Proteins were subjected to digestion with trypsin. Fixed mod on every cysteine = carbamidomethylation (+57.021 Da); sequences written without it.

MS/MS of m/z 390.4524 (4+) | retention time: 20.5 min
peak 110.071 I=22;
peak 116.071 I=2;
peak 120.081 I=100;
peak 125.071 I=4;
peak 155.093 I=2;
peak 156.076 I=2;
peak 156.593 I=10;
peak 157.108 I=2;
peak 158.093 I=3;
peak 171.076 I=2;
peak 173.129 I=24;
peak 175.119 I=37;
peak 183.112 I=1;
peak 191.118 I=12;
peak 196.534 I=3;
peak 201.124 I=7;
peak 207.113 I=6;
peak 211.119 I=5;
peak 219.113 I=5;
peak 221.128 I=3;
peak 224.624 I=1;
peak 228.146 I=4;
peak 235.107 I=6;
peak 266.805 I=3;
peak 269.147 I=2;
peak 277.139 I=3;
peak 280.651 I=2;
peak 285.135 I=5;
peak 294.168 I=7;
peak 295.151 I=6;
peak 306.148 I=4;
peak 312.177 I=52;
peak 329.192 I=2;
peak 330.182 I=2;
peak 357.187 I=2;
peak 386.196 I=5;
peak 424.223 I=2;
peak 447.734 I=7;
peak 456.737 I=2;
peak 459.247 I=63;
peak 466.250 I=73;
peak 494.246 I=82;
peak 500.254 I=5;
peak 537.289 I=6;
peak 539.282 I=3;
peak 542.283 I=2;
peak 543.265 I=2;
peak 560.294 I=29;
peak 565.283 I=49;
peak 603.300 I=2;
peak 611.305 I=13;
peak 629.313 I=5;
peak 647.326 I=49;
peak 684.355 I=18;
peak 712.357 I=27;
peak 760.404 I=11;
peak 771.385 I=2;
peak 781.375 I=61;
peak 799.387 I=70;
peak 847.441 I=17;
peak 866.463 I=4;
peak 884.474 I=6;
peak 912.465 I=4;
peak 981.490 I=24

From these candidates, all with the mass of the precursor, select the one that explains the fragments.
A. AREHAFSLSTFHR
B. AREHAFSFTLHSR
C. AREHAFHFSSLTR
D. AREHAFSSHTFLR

Option: A; peptide: AREHAFSLSTFHR. The b and y ions that match come to 19 for A, 10 for B, 8 for C and 10 for D.

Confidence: 99%
Matched peaks:
110.071 immonium H
120.081 immonium F
156.593 y2++
157.108 y1-H2O+
158.093 y1-NH3+
173.129 SL-CO internal
175.119 y1+
183.112 SL-H2O internal
191.118 AF-CO internal
201.124 SL internal
207.113 FS-CO internal
211.119 b2-NH3+
219.113 AF internal
228.146 b2+
235.107 FS internal
280.651 y4++
285.135 FH internal
294.168 y2-H2O+
295.151 y2-NH3+
312.177 y2+
329.192 a3+
357.187 b3+
386.196 parent-NH3++++
424.223 y7++
447.734 b8-H2O++
456.737 b8++
459.247 y3+
466.250 a4+
494.246 b4+
500.254 b9++
537.289 a5+
542.283 y4-H2O+
543.265 y4-NH3+
560.294 y4+
565.283 b5+
629.313 y5-H2O+
647.326 y5+
684.355 a6+
712.357 b6+
760.404 y6+
771.385 a7+
781.375 b7-H2O+
799.387 b7+
847.441 y7+
884.474 a8+
912.465 b8+
981.490 b9-H2O+